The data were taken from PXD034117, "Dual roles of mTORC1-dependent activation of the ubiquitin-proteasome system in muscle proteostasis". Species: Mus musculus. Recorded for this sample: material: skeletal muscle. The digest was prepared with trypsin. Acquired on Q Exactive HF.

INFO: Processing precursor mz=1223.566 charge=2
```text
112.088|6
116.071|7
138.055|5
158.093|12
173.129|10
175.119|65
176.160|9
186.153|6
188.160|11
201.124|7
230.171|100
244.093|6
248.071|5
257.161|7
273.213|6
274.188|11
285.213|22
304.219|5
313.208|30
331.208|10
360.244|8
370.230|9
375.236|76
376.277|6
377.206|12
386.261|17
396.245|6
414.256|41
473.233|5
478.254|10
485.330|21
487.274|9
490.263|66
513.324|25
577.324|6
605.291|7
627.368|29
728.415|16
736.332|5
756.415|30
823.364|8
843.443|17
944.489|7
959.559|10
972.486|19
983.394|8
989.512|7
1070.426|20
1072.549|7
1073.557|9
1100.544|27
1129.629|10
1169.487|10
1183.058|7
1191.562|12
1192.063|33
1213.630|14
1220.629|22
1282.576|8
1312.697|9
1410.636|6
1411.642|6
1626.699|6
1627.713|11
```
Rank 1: [TMT6plex]-M[Oxidation]TVNESEQLVSC[Carbamidomethyl]SMDDTVR (prob. 99%)
Modified residues: a TMT 6/10/11-plex tag on the N-terminus, oxidation on M1 and carbamidomethylation on C12
Backbone bonds with an ion: 16 of 18
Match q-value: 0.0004
Organism: Mus musculus
Measured neutral mass: 2445.117 Da
Fragment annotation:
```text
112.088|6 "imm(R-NH3)"
116.071|7 "n/a"
138.055|5 "n/a"
158.093|12 "y1-NH3"
173.129|10 "n/a"
175.119|65 "y1"
176.160|9 "n/a"
186.153|6 "n/a"
188.160|11 "n/a"
201.124|7 "n/a"
230.171|100 "cleaved tag"
244.093|6 "n/a"
248.071|5 "n/a"
257.161|7 "y2-NH3"
273.213|6 "n/a"
274.188|11 "y2"
285.213|22 "n/a"
304.219|5 "n/a"
313.208|30 "n/a"
331.208|10 "n/a"
360.244|8 "n/a"
370.230|9 "n/a"
375.236|76 "y3"
376.277|6 "n/a"
377.206|12 "b1"
386.261|17 "n/a"
396.245|6 "n/a"
414.256|41 "b2-CH4SO"
473.233|5 "y4-NH3"
478.254|10 "b2"
485.330|21 "n/a"
487.274|9 "n/a"
490.263|66 "y4"
513.324|25 "b3-CH4SO"
577.324|6 "b3"
605.291|7 "y5"
627.368|29 "b4-CH4SO"
728.415|16 "n/a"
736.332|5 "y6"
756.415|30 "b5-CH4SO"
823.364|8 "y7"
843.443|17 "b6-CH4SO"
944.489|7 "n/a"
959.559|10 "n/a"
972.486|19 "b7-CH4SO"
983.394|8 "y8"
989.512|7 "n/a"
1070.426|20 "y9"
1072.549|7 "n/a"
1073.557|9 "n/a"
1100.544|27 "b8-CH4SO"
1129.629|10 "n/a"
1169.487|10 "y10"
1183.058|7 "n/a"
1191.562|12 "prec-CH4SO 2+"
1192.063|33 "n/a"
1213.630|14 "b9-CH4SO"
1220.629|22 "n/a"
1282.576|8 "y11"
1312.697|9 "b10-CH4SO"
1410.636|6 "y12"
1411.642|6 "y12 13C"
1626.699|6 "y14"
1627.713|11 "y14 13C"
```